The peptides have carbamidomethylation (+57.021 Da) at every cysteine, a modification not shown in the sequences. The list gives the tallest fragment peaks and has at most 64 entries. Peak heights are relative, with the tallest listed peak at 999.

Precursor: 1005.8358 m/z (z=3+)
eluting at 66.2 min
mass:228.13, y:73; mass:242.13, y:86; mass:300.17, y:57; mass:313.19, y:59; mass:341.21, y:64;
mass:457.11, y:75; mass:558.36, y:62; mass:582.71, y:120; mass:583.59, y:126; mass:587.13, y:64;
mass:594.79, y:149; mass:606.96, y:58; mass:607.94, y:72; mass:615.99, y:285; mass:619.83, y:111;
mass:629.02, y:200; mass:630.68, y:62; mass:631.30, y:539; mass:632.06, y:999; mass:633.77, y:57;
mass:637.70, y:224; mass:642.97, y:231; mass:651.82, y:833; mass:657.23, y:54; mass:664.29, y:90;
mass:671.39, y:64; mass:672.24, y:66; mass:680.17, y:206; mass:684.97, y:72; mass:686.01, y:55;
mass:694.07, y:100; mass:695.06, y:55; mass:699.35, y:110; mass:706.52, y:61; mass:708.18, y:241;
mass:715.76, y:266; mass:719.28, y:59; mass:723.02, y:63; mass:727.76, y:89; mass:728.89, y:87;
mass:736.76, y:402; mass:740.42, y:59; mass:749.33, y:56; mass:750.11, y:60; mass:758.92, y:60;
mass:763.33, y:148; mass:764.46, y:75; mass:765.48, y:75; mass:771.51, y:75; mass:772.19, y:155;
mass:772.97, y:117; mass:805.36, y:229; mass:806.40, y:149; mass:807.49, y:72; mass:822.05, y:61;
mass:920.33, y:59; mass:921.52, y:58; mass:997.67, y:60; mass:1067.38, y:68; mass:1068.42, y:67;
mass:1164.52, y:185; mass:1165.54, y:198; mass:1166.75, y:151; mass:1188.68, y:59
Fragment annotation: 300.17 -> b3; 582.71 -> y9^2; 615.99 -> b10^2; 631.30 -> y10^2; 708.18 -> b12^2; 736.76 -> b13^2; 763.33 -> b14-17^2 or b14-18^2; 772.19 -> b14^2; 805.36 -> y6; 806.40 -> y6 M+1; 920.33 -> y7; 1164.52 -> y9
Hits:
1. LGEEM[+15.9949]FQHQNAIGAVLPPFDSWLLMR 0.90
Elemental formula: C137H207N35O38S2
Theoretical neutral mass: 3014.4783 Da
Mass error: +2.4 ppm
Bonds covered: 9 of 25
Protein match: Cystathionine gamma-synthase/O-acetylhomoserine (thiol)-lyase (metI, O31631)
Protein positions: 217-242
Organism: Bacillus subtilis
Observed mass: 3014.486 Da
Residues whose order the peaks leave open: L1-E3, E4-N10, A11-I12, V15-L16, P18-F19, S21-R26

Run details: This one is from Bacillus subtilis subsp. subtilis NCIB 3610 = ATCC 6051 = DSM 10. Sample details: strain: NCIB 3610; material: pellicle biofilm cells; time: 32 h. Digestion enzyme: trypsin. Ions fragmented via HCD. Expect fragment mass errors of up to 0.5 m/z.